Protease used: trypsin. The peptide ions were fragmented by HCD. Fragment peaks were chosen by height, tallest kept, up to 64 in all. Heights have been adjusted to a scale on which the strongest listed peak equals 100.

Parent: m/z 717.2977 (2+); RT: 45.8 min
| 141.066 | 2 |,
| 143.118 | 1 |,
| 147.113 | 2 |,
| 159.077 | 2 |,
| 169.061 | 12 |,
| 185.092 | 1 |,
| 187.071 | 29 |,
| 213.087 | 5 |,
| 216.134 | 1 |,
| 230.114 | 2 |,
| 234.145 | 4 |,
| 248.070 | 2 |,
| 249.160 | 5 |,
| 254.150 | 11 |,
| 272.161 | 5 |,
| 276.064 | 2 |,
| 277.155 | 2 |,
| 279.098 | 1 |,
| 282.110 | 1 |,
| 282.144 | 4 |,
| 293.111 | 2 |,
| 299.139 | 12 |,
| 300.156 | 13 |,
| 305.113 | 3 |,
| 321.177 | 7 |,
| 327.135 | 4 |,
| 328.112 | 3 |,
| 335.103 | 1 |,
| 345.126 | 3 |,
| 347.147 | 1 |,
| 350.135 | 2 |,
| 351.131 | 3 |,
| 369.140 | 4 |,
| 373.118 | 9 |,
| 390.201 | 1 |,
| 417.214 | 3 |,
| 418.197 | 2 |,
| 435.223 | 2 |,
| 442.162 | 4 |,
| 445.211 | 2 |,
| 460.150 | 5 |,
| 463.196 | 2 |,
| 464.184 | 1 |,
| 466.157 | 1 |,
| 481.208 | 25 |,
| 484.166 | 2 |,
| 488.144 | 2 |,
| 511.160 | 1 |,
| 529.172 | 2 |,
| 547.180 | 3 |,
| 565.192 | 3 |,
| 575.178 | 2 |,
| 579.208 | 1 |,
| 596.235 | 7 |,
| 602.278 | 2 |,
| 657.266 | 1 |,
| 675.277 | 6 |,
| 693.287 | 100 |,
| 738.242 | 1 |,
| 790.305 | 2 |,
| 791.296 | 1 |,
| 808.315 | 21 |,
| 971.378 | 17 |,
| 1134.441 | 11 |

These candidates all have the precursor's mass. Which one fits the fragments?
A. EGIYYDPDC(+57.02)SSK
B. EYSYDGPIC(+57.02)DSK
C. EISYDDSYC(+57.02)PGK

A. Matches among the b and y ions: 12 for A, 3 for B and 2 for C.

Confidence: 99%
Fragment annotation:
693.287,y6
187.071,b2
481.208,y4
808.315,y7
971.378,y8
300.156,b3
299.139,int YY-CO
169.061,b2-H2O
1134.441,y9
373.118,int PDC(+57.02)
596.235,y5
321.177,y3
675.277,y6-H2O
213.087,int DP
460.150,int PDC(+57.02)S
272.161,a3
249.160,int IY-CO
442.162,int YYD
282.144,b3-H2O
234.145,y2
327.135,int YY
328.112,int DPD
547.180,int PDC(+57.02)SS
445.211,b4-H2O
790.305,y7-H2O
159.077,a2
147.113,y1
248.070,int C(+57.02)S
463.196,y4-H2O
488.144,int DPDC(+57.02)
276.064,int DC(+57.02)
277.155,int IY
347.147,y6^2+
279.098,int YD
464.184,y4-NH3
185.092,int DP-CO
579.208,y5-NH3
216.134,y2-H2O
335.103,int C(+57.02)SS